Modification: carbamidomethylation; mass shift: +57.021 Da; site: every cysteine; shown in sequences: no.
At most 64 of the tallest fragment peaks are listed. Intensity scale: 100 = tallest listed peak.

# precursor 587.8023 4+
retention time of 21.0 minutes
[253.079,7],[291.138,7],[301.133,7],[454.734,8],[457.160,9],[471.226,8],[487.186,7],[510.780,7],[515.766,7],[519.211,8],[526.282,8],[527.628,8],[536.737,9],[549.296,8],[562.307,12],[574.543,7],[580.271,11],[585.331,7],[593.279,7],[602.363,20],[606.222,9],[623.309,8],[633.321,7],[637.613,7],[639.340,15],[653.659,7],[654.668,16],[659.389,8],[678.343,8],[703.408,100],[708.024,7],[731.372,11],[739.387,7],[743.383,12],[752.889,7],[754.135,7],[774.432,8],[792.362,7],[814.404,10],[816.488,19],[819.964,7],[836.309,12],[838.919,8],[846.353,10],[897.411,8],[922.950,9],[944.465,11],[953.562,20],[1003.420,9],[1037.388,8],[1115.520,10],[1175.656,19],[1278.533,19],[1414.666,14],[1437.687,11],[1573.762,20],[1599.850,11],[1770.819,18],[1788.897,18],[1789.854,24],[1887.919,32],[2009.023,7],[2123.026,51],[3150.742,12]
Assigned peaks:
* 602.363 = y(6)
* 703.408 = y(7)
* 816.488 = y(8)
* 953.562 = y(9)
* 1573.762 = y(14)
* 1887.919 = y(17)
* 944.465 = y(17)^2+
* 653.659 = y(18)^3+
* 585.331 = y(6)-NH3
* 526.282 = y(10)-NH3^2+
* 814.404 = b(14)-H2O^2+
Best candidate: LLYAVNTHCHADHITGSGLLR
Posterior probability: 90%
Other candidates: none found
Modified residues: only the fixed ones | Elemental formula: C102H162N32O30S | Cleavages seen: 7 of 20 | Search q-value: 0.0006 | From protein: Persulfide dioxygenase ETHE1, mitochondrial (ETHE1, O95571) | Residues: 72-92

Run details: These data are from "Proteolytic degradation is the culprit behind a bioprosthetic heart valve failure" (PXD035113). The sample material stems from Homo sapiens. The protease used was trypsin. Spectra were acquired on maXis.